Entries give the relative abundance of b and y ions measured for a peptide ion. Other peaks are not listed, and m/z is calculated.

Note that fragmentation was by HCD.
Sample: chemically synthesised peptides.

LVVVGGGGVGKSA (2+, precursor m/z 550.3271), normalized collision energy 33
picco 177.087 int. 5.00 [y2]
picco 213.160 int. 100.00 [b2]
picco 305.182 int. 5.00 [y3]
picco 312.228 int. 42.99 [b3]
picco 362.203 int. 14.00 [y4]
picco 394.717 int. 2.00 [y10(2+)]
picco 411.297 int. 2.00 [b4]
picco 444.251 int. 1.00 [y11(2+)]
picco 461.272 int. 2.00 [y5]
picco 518.293 int. 3.00 [y6]
picco 575.315 int. 4.00 [y7]
picco 632.336 int. 8.00 [y8]
picco 689.358 int. 41.99 [y9]
picco 788.426 int. 25.00 [y10]
picco 887.495 int. 23.00 [y11]
picco 986.563 int. 2.00 [y12]

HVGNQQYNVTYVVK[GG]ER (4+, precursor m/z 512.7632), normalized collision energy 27
picco 175.119 int. 8.00 [y1]
picco 204.603 int. 5.00 [b4(2+)]
picco 237.135 int. 16.00 [b2]
picco 268.632 int. 47.00 [b5(2+)]
picco 273.653 int. 3.00 [y3(2+)]
picco 294.156 int. 9.00 [b3]
picco 304.162 int. 21.00 [y2]
picco 323.188 int. 16.00 [y4(2+)]
picco 332.662 int. 10.00 [b6(2+)]
picco 372.722 int. 4.00 [y5(2+)]
picco 408.199 int. 37.01 [b4]
picco 414.193 int. 5.00 [b7(2+)]
picco 454.253 int. 7.00 [y6(2+)]
picco 471.215 int. 3.00 [b8(2+)]
picco 504.777 int. 11.00 [y7(2+)]
picco 520.749 int. 8.00 [b9(2+)]
picco 536.258 int. 37.99 [b5]
picco 546.299 int. 72.02 [y3]
picco 554.311 int. 8.00 [y8(2+)]
picco 571.273 int. 8.00 [b10(2+)]
picco 611.333 int. 8.00 [y9(2+)]
picco 645.368 int. 100.00 [y4]
picco 664.316 int. 37.99 [b6]
picco 692.865 int. 18.99 [y10(2+)]
picco 744.436 int. 62.01 [y5]
picco 756.894 int. 3.00 [y11(2+)]
picco 827.379 int. 6.00 [b7]
picco 907.500 int. 47.00 [y6]
picco 941.422 int. 7.00 [b8]
picco 1008.547 int. 62.99 [y7]
picco 1107.616 int. 11.00 [y8]
picco 1141.538 int. 4.00 [b10]

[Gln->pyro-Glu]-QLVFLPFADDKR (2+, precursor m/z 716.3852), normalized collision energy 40
picco 175.119 int. 23.00 [y1]
picco 225.123 int. 2.00 [b2]
picco 303.214 int. 79.98 [y2]
picco 324.192 int. 58.98 [b3]
picco 376.190 int. 2.00 [y6(2+)]
picco 418.241 int. 17.00 [y3]
picco 424.717 int. 14.00 [y7(2+)]
picco 471.260 int. 9.00 [b4]
picco 533.268 int. 4.00 [y4]
picco 604.305 int. 14.00 [y5]
picco 751.373 int. 14.00 [y6]
picco 848.426 int. 100.00 [y7]
picco 961.510 int. 10.00 [y8]
picco 1108.579 int. 6.00 [y9]

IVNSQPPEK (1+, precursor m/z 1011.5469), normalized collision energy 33
picco 213.160 int. 3.00 [b2]
picco 327.203 int. 2.00 [b3]
picco 373.208 int. 9.00 [y3]
picco 414.235 int. 4.00 [b4]
picco 470.261 int. 100.00 [y4]
picco 542.293 int. 4.00 [b5]
picco 685.352 int. 3.00 [y6]
picco 799.394 int. 4.00 [y7]

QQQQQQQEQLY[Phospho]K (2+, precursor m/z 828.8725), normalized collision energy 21
picco 147.113 int. 40.99 [y1]
picco 257.124 int. 41.99 [b2]
picco 385.183 int. 40.99 [b3]
picco 390.142 int. 100.00 [y2]
picco 503.227 int. 62.99 [y3]
picco 513.242 int. 17.00 [b4]
picco 631.285 int. 42.99 [y4]
picco 636.785 int. 39.99 [y9(2+)]
picco 641.300 int. 17.00 [b5]
picco 700.814 int. 66.02 [y10(2+)]
picco 760.328 int. 64.99 [y5]
picco 764.843 int. 8.00 [y11(2+)]
picco 769.359 int. 7.00 [b6]
picco 888.386 int. 49.00 [y6]
picco 1016.445 int. 48.00 [y7]
picco 1026.460 int. 21.00 [b8]
picco 1144.503 int. 39.99 [y8]
picco 1154.518 int. 7.00 [b9]
picco 1267.603 int. 18.99 [b10]
picco 1272.562 int. 24.00 [y9]
picco 1400.621 int. 15.00 [y10]

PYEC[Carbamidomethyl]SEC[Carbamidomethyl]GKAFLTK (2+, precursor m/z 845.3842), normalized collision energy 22
picco 147.113 int. 7.00 [y1]
picco 248.160 int. 43.99 [y2]
picco 261.123 int. 20.00 [b2]
picco 361.245 int. 26.00 [y3]
picco 390.166 int. 36.01 [b3]
picco 508.313 int. 20.00 [y4]
picco 550.197 int. 9.00 [b4]
picco 579.350 int. 18.99 [y5]
picco 650.805 int. 15.00 [y11(2+)]
picco 715.326 int. 100.00 [y12(2+)]
picco 764.466 int. 22.00 [y7]
picco 766.271 int. 17.00 [b6]
picco 772.331 int. 40.99 [b13(2+)]
picco 796.858 int. 45.00 [y13(2+)]
picco 924.497 int. 25.00 [y8]
picco 1053.540 int. 7.00 [y9]
picco 1111.418 int. 6.00 [b9]
picco 1140.572 int. 32.01 [y10]
picco 1182.455 int. 7.00 [b10]
picco 1300.602 int. 35.01 [y11]
picco 1329.524 int. 14.00 [b11]
picco 1429.645 int. 17.00 [y12]
picco 1442.608 int. 24.00 [b12]

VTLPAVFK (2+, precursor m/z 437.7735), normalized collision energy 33
picco 147.113 int. 10.00 [y1]
picco 201.123 int. 27.00 [b2]
picco 281.173 int. 17.00 [y5(2+)]
picco 294.181 int. 41.99 [y2]
picco 337.715 int. 1.00 [y6(2+)]
picco 388.239 int. 2.00 [y7(2+)]
picco 393.250 int. 20.00 [y3]
picco 464.287 int. 14.00 [y4]
picco 482.297 int. 4.00 [b5]
picco 561.340 int. 100.00 [y5]
picco 674.424 int. 33.01 [y6]
picco 775.471 int. 22.00 [y7]

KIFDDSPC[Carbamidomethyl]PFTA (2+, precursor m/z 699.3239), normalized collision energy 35
picco 191.103 int. 100.00 [y2]
picco 242.186 int. 12.00 [b2]
picco 338.171 int. 8.00 [y3]
picco 353.674 int. 2.00 [b6(2+)]
picco 389.255 int. 13.00 [b3]
picco 402.200 int. 6.00 [b7(2+)]
picco 435.224 int. 43.99 [y4]
picco 482.216 int. 8.00 [b8(2+)]
picco 504.282 int. 15.00 [b4]
picco 530.742 int. 3.00 [b9(2+)]
picco 595.254 int. 4.00 [y5]
picco 604.276 int. 2.00 [b10(2+)]
picco 619.309 int. 18.99 [b5]
picco 654.800 int. 4.00 [b11(2+)]
picco 692.307 int. 6.00 [y6]
picco 706.341 int. 56.98 [b6]
picco 779.339 int. 3.00 [y7]
picco 803.393 int. 9.00 [b7]
picco 963.424 int. 85.01 [b8]
picco 1060.477 int. 2.00 [b9]
picco 1207.545 int. 12.00 [b10]

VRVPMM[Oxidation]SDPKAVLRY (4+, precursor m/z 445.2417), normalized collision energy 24
picco 182.081 int. 2.00 [y1]
picco 226.653 int. 7.00 [b4(2+)]
picco 256.177 int. 5.00 [b2]
picco 292.173 int. 2.00 [b5(2+)]
picco 355.245 int. 24.00 [b3]
picco 365.691 int. 16.00 [b6(2+)]
picco 375.237 int. 2.00 [y6(2+)]
picco 409.207 int. 2.00 [b7(2+)]
picco 423.763 int. 100.00 [y7(2+)]
picco 451.266 int. 4.00 [y3]
picco 452.298 int. 1.00 [b4]
picco 466.720 int. 9.00 [b8(2+)]
picco 475.241 int. 2.00 [y12(3+)]
picco 524.793 int. 17.00 [y9(2+)]
picco 550.335 int. 3.00 [y4]
picco 560.297 int. 5.00 [y14(3+)]
picco 583.338 int. 17.00 [b5]
picco 598.311 int. 33.01 [y10(2+)]
picco 614.812 int. 1.00 [b11(2+)]
picco 621.372 int. 12.00 [y5]
picco 663.831 int. 4.00 [y11(2+)]
picco 730.374 int. 2.00 [b6]
picco 749.467 int. 2.00 [y6]
picco 846.520 int. 2.00 [y7]

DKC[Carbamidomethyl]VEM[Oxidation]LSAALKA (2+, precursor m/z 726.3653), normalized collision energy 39
picco 218.150 int. 100.00 [y2]
picco 244.129 int. 39.99 [b2]
picco 331.234 int. 18.01 [y3]
picco 390.157 int. 13.00 [b6(2+)]
picco 402.271 int. 12.00 [y4]
picco 404.160 int. 54.00 [b3]
picco 473.308 int. 9.00 [y5]
picco 490.215 int. 10.00 [b8(2+)]
picco 503.228 int. 16.00 [b4]
picco 560.340 int. 13.00 [y6]
picco 632.271 int. 12.00 [b5]
picco 673.424 int. 5.00 [y7]
picco 779.306 int. 12.00 [b6]
picco 820.460 int. 4.00 [y8]
picco 892.390 int. 4.00 [b7]
picco 949.502 int. 5.00 [y9]
picco 1050.459 int. 5.00 [b9]
picco 1121.497 int. 5.00 [b10]